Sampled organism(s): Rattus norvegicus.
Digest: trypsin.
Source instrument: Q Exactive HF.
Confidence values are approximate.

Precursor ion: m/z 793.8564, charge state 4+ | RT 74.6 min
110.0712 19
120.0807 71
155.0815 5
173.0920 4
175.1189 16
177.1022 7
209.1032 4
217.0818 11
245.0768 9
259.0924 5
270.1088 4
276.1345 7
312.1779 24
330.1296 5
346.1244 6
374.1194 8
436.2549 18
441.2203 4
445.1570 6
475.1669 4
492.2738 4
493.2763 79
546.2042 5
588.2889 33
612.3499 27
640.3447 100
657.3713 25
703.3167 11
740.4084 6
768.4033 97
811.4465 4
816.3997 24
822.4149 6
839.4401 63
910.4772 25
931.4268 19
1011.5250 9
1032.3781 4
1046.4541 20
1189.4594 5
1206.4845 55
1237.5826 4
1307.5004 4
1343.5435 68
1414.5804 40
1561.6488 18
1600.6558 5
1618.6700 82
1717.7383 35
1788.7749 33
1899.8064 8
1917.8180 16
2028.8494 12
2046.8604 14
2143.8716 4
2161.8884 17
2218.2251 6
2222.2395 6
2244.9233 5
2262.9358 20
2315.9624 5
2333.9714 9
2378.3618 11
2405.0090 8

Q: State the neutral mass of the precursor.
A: 3171.396 Da, obtained as 4 × (m/z − 1.00728).

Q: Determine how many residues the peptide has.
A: Residue count: 25.

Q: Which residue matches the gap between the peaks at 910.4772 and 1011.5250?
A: The difference is 101.0478, which corresponds to threonine (T), residue mass 101.0477.

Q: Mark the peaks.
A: y1 +R (175.1189), y2 +H (312.1779), y3 +E (441.2203), y4 +F (588.2889), y5 +D (703.3167), y6 +L (816.3997), y7 +D (931.4268), y8 +D (1046.4541), y9 +C[Carbamidomethyl] (1206.4845), y10 +H (1343.5435), y11 +A (1414.5804), y12 +F (1561.6488), y13 +G (1618.6700), y14 +V (1717.7383), y15 +A (1788.7749), y16 +E (1917.8180), y17 +E (2046.8604), y18 +D (2161.8884), y19 +T (2262.9358), y20 +A (2333.9714), y21 +A (2405.0090), b1 +[TMTpro]-M (436.2549), b2 +G (493.2763), b3 +F (640.3447), b4 +Q (768.4033), b5 +A (839.4401), b6 +A (910.4772), b7 +T (1011.5250), y9-NH3 (1189.4594), y13-H2O (1600.6558), y16-H2O (1899.8064), y17-H2O (2028.8494), y18-H2O (2143.8716), y19-H2O (2244.9233), y20-H2O (2315.9624), b5-NH3 (822.4149), b9-H2O (1237.5826), a3 (612.3499), a4 (740.4084), a5 (811.4465), internal AT-H2O (155.0815), internal AT (173.0920), internal AH (209.1032), internal TD (217.0818), internal DE (245.0768), internal EE (259.0924), internal FQ (276.1345), internal EEA (330.1296), internal TDE (346.1244), internal DEE (374.1194), internal DEEA (445.1570), internal TDEE (475.1669), Imm-H (110.0712), Imm-F (120.0807)

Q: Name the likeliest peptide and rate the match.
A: [TMTpro]-MGFQAATDEEAVGFAHC[Carbamidomethyl]DDLDFEHR (very strong)

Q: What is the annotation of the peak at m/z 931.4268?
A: The peak at m/z 931.4268 comes from y7, that is, the last 7 residues (DLDFEHR), charge 1+.

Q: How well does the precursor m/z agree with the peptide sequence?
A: Compared with the calculated m/z (793.8569), the error amounts to -0.7 ppm.